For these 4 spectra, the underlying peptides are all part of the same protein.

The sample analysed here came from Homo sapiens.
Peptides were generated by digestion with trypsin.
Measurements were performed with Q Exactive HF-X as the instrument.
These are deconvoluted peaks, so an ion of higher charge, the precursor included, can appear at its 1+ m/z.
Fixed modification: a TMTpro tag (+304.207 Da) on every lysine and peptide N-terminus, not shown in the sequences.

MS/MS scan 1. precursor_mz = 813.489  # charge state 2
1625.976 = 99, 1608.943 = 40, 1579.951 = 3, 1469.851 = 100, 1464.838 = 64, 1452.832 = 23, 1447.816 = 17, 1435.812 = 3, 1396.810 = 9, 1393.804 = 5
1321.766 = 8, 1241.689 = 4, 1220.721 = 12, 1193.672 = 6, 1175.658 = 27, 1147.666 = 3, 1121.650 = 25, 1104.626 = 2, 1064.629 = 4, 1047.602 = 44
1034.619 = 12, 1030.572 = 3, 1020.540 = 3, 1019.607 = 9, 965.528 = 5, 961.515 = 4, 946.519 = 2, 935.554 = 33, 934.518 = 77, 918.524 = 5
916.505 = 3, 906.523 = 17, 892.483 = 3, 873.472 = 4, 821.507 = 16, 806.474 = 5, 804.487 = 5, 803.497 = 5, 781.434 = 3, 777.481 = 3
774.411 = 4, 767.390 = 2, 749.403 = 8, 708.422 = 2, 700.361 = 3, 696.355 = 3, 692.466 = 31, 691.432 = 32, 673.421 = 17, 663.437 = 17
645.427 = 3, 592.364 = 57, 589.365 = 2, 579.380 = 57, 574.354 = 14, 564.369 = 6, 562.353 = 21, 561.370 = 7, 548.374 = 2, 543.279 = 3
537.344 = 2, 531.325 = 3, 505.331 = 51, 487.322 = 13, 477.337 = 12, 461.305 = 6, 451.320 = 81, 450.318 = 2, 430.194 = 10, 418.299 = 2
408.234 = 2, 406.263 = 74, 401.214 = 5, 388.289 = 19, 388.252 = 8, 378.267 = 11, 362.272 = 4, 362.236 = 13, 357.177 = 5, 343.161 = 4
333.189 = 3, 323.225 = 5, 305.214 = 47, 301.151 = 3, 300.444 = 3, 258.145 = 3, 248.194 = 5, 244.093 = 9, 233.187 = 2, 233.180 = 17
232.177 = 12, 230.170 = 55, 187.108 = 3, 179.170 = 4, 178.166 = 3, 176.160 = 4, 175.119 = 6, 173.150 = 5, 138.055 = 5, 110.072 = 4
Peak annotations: 187.108 [internal-VS], 244.093 [internal-NE], 301.151 [internal-SVN], 305.214 [cleaved tag], 343.161 [internal-VNE], 357.177 [internal-NEI], 378.267 [a1], 406.263 [b1], 430.194 [internal-SVNE], 451.320 [y1], 477.337 [a2], 487.322 [b2-H2O], 505.331 [b2], 561.370 [y2-H2O], 562.353 [y2-NH3], 564.369 [a3], 574.354 [b3-H2O], 579.380 [y2], 592.364 [b3], 663.437 [a4], 673.421 [b4-H2O], 691.432 [b4], 692.466 [y3], 803.497 [y4-H2O], 804.487 [p-H2O(2+)], 821.507 [y4], 906.523 [a6], 916.505 [b6-H2O], 918.524 [y5-NH3], 934.518 [b6], 935.554 [y5], 1019.607 [a7], 1030.572 [b7-NH3], 1034.619 [y6], 1047.602 [b7], 1104.626 [y7-NH3], 1121.650 [y7], 1147.666 [a8], 1175.658 [b8], 1220.721 [y8], 1625.976 [p]
Possible identities:
- TVSVNEIQK, probability 99%

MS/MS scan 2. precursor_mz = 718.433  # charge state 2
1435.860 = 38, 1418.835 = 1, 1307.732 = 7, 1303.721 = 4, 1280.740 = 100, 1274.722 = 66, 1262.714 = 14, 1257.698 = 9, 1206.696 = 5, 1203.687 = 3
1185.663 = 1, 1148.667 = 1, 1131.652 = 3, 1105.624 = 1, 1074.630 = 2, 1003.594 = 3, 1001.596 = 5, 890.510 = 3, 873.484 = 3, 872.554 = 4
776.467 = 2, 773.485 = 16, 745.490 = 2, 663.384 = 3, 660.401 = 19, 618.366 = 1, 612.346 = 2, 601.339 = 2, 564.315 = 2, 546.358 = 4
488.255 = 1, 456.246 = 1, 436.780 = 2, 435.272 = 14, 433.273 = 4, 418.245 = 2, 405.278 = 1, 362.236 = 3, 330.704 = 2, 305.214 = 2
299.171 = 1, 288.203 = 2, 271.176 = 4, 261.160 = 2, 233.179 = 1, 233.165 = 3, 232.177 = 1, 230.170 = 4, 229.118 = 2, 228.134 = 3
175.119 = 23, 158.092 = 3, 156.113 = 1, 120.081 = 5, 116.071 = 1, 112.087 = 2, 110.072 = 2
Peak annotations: 112.087 [immonium R-NH3], 120.081 [immonium F], 158.092 [y1-NH3], 175.119 [y1], 271.176 [y2-NH3], 288.203 [y2], 299.171 [internal-ALN], 305.214 [cleaved tag], 362.236 [b1], 405.278 [a2], 418.245 [y3-NH3], 433.273 [b2], 435.272 [y3], 456.246 [internal-NIVE], 546.358 [b3], 564.315 [y4], 660.401 [b4], 663.384 [y5], 745.490 [a5], 773.485 [b5], 776.467 [y6], 872.554 [b6], 873.484 [y7-NH3], 890.510 [y7], 1001.596 [b7], 1003.594 [y8], 1074.630 [y9], 1148.667 [b8], 1435.860 [p]
Possible identities:
- GALNIVEFLR, probability 99%

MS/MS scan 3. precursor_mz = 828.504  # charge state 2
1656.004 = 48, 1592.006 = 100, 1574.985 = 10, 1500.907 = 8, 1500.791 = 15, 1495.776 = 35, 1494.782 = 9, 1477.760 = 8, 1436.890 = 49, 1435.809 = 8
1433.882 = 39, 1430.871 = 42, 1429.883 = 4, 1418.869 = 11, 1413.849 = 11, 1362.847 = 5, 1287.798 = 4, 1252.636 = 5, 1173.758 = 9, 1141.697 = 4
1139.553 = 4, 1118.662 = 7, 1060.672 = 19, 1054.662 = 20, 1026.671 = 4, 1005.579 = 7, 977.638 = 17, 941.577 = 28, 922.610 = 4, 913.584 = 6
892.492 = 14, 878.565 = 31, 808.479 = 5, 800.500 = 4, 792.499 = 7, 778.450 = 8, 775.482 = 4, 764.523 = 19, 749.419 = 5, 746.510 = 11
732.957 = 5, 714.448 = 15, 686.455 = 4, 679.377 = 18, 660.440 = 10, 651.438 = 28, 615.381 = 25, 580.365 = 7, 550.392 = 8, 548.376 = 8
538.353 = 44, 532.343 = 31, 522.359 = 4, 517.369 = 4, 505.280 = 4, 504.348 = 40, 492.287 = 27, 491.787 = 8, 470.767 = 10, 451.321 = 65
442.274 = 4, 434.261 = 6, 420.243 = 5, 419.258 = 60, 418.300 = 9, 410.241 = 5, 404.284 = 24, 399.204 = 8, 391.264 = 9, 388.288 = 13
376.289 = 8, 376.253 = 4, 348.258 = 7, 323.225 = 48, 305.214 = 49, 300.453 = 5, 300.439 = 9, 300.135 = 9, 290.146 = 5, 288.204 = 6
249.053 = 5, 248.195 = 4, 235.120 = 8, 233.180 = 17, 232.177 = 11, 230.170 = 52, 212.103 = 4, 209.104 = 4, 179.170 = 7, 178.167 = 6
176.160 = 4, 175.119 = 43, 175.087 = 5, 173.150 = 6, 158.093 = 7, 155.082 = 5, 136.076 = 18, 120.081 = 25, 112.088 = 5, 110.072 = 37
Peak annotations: 305.214 [cleaved tag], 391.264 [a1], 419.258 [b1], 451.321 [y1], 504.348 [a2], 532.343 [b2], 538.353 [y2], 615.381 [b3-CH4SO], 651.438 [y3], 679.377 [b3], 714.448 [b4-CH4SO], 746.510 [y4-H2O], 764.523 [y4], 778.450 [b4], 878.565 [y5], 892.492 [b5], 941.577 [b6-CH4SO], 977.638 [y6], 1005.579 [b6], 1054.662 [b7-CH4SO], 1060.672 [y7-CH4SO], 1118.662 [b7], 1141.697 [b8-CH4SO], 1173.758 [y8-CH4SO], 1656.004 [p]
Possible identities:
- NIM[+15.9949]VNLLSK, probability 99%

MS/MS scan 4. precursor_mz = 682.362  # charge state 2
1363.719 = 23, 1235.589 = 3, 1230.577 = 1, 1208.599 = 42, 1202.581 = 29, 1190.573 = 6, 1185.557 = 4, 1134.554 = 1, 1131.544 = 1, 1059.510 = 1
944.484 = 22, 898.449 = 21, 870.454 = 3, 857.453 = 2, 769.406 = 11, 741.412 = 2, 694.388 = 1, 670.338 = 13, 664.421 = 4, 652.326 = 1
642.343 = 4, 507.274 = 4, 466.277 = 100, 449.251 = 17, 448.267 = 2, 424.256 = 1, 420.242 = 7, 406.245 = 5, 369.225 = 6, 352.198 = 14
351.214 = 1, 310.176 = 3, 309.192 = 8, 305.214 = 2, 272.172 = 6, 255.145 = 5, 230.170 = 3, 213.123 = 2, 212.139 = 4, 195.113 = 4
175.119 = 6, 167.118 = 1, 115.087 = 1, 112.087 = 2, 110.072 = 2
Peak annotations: 112.087 [immonium R-NH3], 167.118 [internal-PP-CO], 175.119 [y1], 195.113 [internal-PP], 255.145 [y2-NH3], 272.172 [y2], 305.214 [cleaved tag], 351.214 [y3-H2O], 352.198 [y3-NH3], 369.225 [y3], 420.242 [b1], 448.267 [y4-H2O], 449.251 [y4-NH3], 466.277 [y4], 507.274 [b2], 642.343 [a3], 652.326 [b3-H2O], 670.338 [b3], 694.388 [y6], 741.412 [a4], 769.406 [b4], 857.453 [y7], 870.454 [a5], 898.449 [b5], 944.484 [y8], 1363.719 [p]
Possible identities:
- DSYVEPPPR, probability 99%

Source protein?
Xin actin-binding repeat-containing protein 2 (XIRP2, A4UGR9).